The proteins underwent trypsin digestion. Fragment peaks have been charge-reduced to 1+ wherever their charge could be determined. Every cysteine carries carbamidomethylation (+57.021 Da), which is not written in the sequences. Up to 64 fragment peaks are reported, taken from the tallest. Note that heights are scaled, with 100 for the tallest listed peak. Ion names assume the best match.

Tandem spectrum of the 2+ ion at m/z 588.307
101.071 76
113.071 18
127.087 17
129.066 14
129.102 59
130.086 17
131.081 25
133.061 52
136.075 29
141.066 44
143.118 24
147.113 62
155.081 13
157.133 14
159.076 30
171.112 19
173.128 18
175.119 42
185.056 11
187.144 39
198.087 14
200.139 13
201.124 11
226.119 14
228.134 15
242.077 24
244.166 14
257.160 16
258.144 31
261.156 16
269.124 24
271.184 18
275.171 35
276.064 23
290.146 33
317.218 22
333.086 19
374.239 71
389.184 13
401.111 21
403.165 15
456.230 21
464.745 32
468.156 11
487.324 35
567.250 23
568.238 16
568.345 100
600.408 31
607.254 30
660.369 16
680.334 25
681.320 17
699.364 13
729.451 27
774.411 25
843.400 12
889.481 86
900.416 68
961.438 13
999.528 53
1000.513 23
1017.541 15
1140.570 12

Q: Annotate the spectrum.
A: 147.113 (y1 +K) | 275.171 (y2 +Q) | 374.239 (y3 +V) | 487.324 (y4 +I) | 600.408 (y5 +L) | 729.451 (y6 +E) | 889.481 (y7 +C) | 1017.541 (y8 +Q) | 159.076 (b2 +GT) | 129.102 (y1-H2O) | 130.086 (y1-NH3) | 257.160 (y2-H2O) | 258.144 (y2-NH3) | 999.528 (y8-H2O) | 1000.513 (y8-NH3) | 141.066 (b2-H2O) | 269.124 (b3-H2O) | 131.081 (a2) | 403.165 (int(CEL)) | 101.071 (Imm-Q)

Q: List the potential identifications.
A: GTQCELIVQK (prob. 99%)

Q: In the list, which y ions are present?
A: y1, y2, y3, y4, y5, y6, y7 and y8.

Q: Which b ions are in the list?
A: b2.